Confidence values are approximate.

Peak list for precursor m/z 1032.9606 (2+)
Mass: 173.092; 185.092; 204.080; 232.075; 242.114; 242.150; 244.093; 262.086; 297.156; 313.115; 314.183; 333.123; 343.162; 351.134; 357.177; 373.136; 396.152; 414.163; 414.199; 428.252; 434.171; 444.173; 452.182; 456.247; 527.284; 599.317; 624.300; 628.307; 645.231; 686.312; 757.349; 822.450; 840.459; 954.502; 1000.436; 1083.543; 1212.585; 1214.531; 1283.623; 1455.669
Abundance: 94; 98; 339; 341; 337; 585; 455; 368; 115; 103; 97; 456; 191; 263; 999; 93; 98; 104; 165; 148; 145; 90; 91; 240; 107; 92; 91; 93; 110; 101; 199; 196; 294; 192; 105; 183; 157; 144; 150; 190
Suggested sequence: IQDVANKANEEAGDGTTC[+57.0215]AT (prob. 99%)
PTMs: carbamidomethylation on C18
Molecular formula: C81H133N25O36S
Calculated mass: 2063.9066 Da
Explained intensity: 80%
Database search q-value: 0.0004
Neutral mass: 2063.907 Da
Order taken from the database: I1-Q2, N6-A8, G13-D14, G15-T16, C18-T20
Explained peaks: 351.134 -> y3, 452.182 -> y4, 242.150 -> b2, 357.177 -> b3, 456.247 -> b4, 527.284 -> b5, 840.459 -> b8, 954.502 -> b9, 1083.543 -> b10, 1212.585 -> b11, 1283.623 -> b12, 1455.669 -> b14, 173.092 -> y2-H2O, 333.123 -> y3-H2O, 434.171 -> y4-H2O, 624.300 -> b6-NH3, 822.450 -> b8-H2O, 428.252 -> a4, 204.080 -> internal-C[+57.0215]A-CO, 232.075 -> internal-C[+57.0215]A, 244.093 -> internal-QD, 262.086 -> internal-TC[+57.0215], 314.183 -> internal-ANK, 343.162 -> internal-QDV, 373.136 -> internal-NEE, 414.199 -> internal-QDVA, 444.173 -> internal-ANEE

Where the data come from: The analysed material came from Caenorhabditis elegans. Peptides were generated by digestion with chymotrypsin.